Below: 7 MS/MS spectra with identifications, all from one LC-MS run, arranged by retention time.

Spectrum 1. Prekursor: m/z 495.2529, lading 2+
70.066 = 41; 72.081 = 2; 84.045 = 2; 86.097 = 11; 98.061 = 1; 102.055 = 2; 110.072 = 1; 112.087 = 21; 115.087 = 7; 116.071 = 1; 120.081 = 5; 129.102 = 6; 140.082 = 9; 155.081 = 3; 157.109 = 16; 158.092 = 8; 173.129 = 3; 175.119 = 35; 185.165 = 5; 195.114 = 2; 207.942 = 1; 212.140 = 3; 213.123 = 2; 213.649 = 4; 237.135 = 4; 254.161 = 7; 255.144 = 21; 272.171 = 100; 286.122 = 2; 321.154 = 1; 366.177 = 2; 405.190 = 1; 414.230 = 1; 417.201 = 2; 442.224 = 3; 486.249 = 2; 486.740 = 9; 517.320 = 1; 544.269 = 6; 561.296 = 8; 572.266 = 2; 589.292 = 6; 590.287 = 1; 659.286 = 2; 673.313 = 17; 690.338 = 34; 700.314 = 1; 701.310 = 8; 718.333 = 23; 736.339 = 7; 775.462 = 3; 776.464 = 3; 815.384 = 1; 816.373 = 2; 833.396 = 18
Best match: RPGMFEPR (99%)
Molecular formula: C43H68N14O11S
Neutral mass: 988.491 Da
Order not shown by the fragments: G3-M4
Labelled peaks: 70.066: imm. P; 84.045: imm. E-H2O; 102.055: imm. E; 112.087: imm. R-NH3; 120.081: imm. F; 155.081: int. PG; 157.109: y1-H2O; 158.092: y1-NH3; 175.119: y1; 237.135: b2-NH3; 254.161: b2; 255.144: y2-NH3; 272.171: y2; 286.122: int. PGM; 414.230: a4; 417.201: y7 2+; 442.224: b4; 486.249: prec-H2O 2+; 486.740: prec-NH3 2+; 561.296: a5; 572.266: b5-NH3; 589.292: b5; 659.286: int. PGMFEP; 690.338: a6; 700.314: b6-H2O; 701.310: b6-NH3; 718.333: b6; 736.339: y6; 815.384: b7; 816.373: y7-NH3; 833.396: y7

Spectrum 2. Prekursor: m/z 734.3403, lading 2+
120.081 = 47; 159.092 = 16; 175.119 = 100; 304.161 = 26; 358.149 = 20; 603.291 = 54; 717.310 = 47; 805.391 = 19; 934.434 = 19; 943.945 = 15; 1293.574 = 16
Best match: FDRDETLGTEER (90%)
Molecular formula: C60H94N18O25
Neutral mass: 1466.666 Da
Order not shown by the fragments: F1-D2, R3-E5, T6-G8, T9-E10
Labelled peaks: 120.081: imm. F; 175.119: y1; 304.161: y2; 603.291: y10 2+; 805.391: y7; 934.434: b8; 1293.574: b11

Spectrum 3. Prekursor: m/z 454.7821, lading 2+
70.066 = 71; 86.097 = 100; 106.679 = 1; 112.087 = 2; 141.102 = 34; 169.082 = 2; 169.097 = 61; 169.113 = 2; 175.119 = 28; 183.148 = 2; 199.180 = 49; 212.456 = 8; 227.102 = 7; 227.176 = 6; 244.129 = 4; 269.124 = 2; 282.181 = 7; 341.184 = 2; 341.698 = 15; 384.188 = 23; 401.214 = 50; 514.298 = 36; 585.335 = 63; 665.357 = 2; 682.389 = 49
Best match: ILPALPER (99%)
Molecular formula: C42H73N11O11
Neutral mass: 907.550 Da
Order not shown by the fragments: P6-E7
Labelled peaks: 70.066: imm. P; 86.097: imm. L/I; 112.087: imm. R-NH3; 141.102: int. PA-CO; 169.097: int. PA; 175.119: y1; 199.180: a2; 227.102: int. PE; 227.176: b2; 282.181: int. LPA; 341.698: y6 2+; 384.188: y3-NH3; 401.214: y3; 514.298: y4; 585.335: y5; 665.357: y6-NH3; 682.389: y6

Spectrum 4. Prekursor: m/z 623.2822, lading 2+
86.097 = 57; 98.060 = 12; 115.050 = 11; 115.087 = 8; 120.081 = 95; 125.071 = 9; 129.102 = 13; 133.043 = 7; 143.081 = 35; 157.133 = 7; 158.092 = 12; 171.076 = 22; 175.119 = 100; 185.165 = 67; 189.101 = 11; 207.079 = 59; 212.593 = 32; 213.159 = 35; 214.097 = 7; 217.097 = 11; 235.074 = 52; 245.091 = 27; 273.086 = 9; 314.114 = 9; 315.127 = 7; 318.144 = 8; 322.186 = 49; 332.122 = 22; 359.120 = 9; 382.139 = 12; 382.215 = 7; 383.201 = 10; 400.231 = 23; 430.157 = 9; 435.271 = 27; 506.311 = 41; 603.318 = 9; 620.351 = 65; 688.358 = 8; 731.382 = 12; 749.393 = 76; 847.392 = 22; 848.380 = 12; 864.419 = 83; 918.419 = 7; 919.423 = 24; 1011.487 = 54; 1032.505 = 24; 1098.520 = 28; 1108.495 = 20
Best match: M[Oxidation]SFDENALFR (99%)
Molecular formula: C54H80N14O18S
Neutral mass: 1244.550 Da
Order not shown by the fragments: none
Labelled peaks: 86.097: imm. L/I; 120.081: imm. F; 158.092: y1-NH3; 171.076: b2-CH4SO; 175.119: y1; 207.079: a2; 235.074: b2; 315.127: int. ENA; 318.144: b3-CH4SO; 322.186: y2; 359.120: int. DEN; 382.139: b3; 430.157: int. DENA; 435.271: y3; 506.311: y4; 603.318: y5-NH3; 620.351: y5; 731.382: y6-H2O; 749.393: y6; 847.392: y7-NH3; 864.419: y7; 1011.487: y8; 1098.520: y9

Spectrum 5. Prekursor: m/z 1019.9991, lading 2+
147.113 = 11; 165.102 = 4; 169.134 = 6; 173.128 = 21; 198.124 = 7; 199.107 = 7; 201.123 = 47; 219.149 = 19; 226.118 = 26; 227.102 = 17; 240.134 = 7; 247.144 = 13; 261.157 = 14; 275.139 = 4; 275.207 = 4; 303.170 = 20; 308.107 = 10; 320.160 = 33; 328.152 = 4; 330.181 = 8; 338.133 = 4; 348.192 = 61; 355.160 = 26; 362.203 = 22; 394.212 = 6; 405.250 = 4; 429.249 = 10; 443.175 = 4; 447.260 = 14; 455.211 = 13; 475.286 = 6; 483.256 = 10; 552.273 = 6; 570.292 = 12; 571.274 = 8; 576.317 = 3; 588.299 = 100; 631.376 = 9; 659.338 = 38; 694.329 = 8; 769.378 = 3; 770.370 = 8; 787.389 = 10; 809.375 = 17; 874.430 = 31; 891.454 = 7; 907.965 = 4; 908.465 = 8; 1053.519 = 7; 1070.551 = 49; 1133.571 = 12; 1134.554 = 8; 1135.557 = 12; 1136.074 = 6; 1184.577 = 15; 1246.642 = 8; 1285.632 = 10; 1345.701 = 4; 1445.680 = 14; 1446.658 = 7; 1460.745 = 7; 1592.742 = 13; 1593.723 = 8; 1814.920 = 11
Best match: SLFVFC[Carbamidomethyl]TNPVSQAPETNK (99%)
Molecular formula: C90H139N23O29S
Neutral mass: 2037.984 Da
Order not shown by the fragments: S1-L2, P9-V10, P14-E15
Labelled peaks: 147.113: y1; 173.128: a2; 199.107: int. PE-CO; 201.123: b2; 219.149: int. FV-CO; 227.102: int. PE; 247.144: int. FV; 261.157: y2; 308.107: int. FC[Carbamidomethyl]; 328.152: int. PET; 330.181: b3-H2O; 348.192: b3; 362.203: y3; 394.212: int. FVF; 429.249: b4-H2O; 447.260: b4; 483.256: int. PVSQA; 570.292: y5-H2O; 571.274: y5-NH3; 576.317: b5-H2O; 588.299: y5; 659.338: y6; 769.378: y7-H2O; 770.370: y7-NH3; 787.389: y7; 874.430: y8; 1053.519: y10-NH3; 1070.551: y10; 1184.577: y11; 1285.632: y12; 1445.680: y13; 1592.742: y14

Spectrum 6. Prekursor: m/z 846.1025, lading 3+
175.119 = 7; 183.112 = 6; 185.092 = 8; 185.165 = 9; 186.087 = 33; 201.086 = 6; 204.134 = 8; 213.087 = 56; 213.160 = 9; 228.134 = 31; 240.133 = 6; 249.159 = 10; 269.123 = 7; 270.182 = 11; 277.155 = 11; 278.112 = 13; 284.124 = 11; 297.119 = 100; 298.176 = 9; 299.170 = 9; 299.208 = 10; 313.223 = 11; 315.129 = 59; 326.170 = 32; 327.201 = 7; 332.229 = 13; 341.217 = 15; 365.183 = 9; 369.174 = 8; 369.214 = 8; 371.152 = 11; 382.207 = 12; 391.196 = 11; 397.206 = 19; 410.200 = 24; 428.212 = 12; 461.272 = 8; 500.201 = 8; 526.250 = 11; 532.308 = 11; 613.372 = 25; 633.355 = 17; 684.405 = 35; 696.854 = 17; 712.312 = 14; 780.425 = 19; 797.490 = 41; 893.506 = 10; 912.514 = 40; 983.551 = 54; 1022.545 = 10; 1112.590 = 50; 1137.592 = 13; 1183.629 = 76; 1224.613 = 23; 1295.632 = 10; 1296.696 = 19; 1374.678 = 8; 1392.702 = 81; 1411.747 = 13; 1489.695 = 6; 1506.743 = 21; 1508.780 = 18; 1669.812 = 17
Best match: EGQLVAGVIYNPASDELFTAEKGK (99%)
Molecular formula: C113H178N28O38
Neutral mass: 2535.286 Da
Order not shown by the fragments: E1-Q3, V5-I9, G23-K24
Labelled peaks: 204.134: y2; 228.134: int. VAG; 270.182: int. GVI; 297.119: b3-H2O; 299.170: int. GQL; 315.129: b3; 327.201: int. VAGV; 332.229: y3; 341.217: int. QLV; 382.207: y7-NH3 2+; 391.196: int. IYN; 410.200: b4-H2O; 428.212: b4; 461.272: y4; 500.201: int. PASDE; 532.308: y5; 633.355: y6; 696.854: y13 2+; 780.425: y7; 893.506: y8; 1022.545: y9; 1137.592: y10; 1224.613: y11; 1295.632: y12; 1374.678: y13-H2O; 1392.702: y13; 1506.743: y14; 1669.812: y15

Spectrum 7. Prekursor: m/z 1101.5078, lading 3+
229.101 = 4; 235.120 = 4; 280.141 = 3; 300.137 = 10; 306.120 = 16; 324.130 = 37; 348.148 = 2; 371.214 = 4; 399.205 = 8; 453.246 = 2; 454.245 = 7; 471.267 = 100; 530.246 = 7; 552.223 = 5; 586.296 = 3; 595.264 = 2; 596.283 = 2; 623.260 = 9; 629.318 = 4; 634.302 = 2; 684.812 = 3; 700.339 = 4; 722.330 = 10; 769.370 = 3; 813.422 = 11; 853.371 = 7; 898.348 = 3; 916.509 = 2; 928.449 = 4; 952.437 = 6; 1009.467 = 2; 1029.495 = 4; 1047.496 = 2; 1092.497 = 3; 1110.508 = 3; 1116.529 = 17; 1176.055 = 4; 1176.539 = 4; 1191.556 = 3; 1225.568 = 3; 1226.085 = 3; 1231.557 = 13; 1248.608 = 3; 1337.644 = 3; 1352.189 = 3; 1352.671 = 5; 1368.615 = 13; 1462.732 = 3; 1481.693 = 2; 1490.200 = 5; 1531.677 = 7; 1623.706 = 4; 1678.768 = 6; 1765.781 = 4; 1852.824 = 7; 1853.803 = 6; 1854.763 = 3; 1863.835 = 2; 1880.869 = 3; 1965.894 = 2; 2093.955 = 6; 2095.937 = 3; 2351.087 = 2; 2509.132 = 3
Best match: DAHPMAVMVGTVGALSSFYHDSTDINDPAQR (99%)
Molecular formula: C141H216N40O48S2
Neutral mass: 3301.502 Da
Order not shown by the fragments: D1-H3, P4-M5, G13-A14, S17-F18, P28-R31
Labelled peaks: 229.101: int. PM; 235.120: int. HP; 300.137: int. PMA; 306.120: b3-H2O; 324.130: b3; 399.205: int. PMAV; 454.245: y4-NH3; 471.267: y4; 530.246: int. PMAVM; 552.223: b5; 586.296: y5; 595.264: a6; 596.283: b12-H2O 2+; 623.260: b6; 629.318: int. PMAVMV; 684.812: y12 2+; 700.339: y6; 722.330: b7; 769.370: b16 2+; 813.422: y7; 853.371: b8; 928.449: y8; 952.437: b9; 1009.467: b10; 1029.495: y9; 1092.497: b11-H2O; 1110.508: b11; 1116.529: y10; 1176.055: y22 2+; 1191.556: b12-H2O; 1231.557: y11; 1337.644: b14; 1368.615: y12; 1481.693: y28-NH3 2+; 1490.200: y28 2+; 1531.677: y13; 1765.781: y15; 1852.824: y16; 1965.894: y17; 2093.955: y19; 2351.087: y22

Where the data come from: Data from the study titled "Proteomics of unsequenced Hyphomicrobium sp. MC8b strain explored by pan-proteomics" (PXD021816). Sample organism: Hyphomicrobium sp. MC8b. Recorded for this sample: strain: MC8b; material: cells; medium: mineral minimal medium; time: exponential phase; genome: PRJEB40967. Proteolytic enzyme: trypsin. Measurements were performed with Q Exactive HF as the instrument.